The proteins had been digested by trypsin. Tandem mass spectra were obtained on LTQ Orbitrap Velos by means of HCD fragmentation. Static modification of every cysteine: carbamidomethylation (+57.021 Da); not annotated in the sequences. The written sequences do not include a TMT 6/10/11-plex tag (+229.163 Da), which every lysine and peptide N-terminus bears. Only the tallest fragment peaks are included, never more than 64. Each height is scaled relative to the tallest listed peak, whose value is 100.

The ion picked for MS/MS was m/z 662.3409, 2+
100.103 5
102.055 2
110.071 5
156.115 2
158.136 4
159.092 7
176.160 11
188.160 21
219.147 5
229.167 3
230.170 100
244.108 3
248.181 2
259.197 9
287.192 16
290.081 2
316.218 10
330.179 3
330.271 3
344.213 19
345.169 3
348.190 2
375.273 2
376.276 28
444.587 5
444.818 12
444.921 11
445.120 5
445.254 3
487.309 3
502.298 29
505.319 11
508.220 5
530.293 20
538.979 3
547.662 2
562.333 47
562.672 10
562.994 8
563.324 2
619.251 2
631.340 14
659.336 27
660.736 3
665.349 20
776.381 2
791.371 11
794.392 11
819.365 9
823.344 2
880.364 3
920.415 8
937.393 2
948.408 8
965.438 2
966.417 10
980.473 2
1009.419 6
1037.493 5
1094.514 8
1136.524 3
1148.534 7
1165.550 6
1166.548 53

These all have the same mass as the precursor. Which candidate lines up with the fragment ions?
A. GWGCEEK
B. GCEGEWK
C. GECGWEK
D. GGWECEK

D.

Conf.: 0.99
Ions assigned: 376.276 [y1 +K]; 505.319 [y2 +E]; 665.349 [y3 +C]; 794.392 [y4 +E]; 980.473 [y5 +W]; 1037.493 [y6 +G]; 287.192 [b1 +G]; 344.213 [b2 +G]; 530.293 [b3 +W]; 659.336 [b4 +E]; 819.365 [b5 +C]; 948.408 [b6 +E]; 487.309 [y2-H2O]; 776.381 [y4-H2O]; 259.197 [a1]; 316.218 [a2]; 502.298 [a3]; 631.340 [a4]; 791.371 [a5]; 920.415 [a6]; 102.055 [imm. E]; 159.092 [imm. W]; 230.170 [intact tag]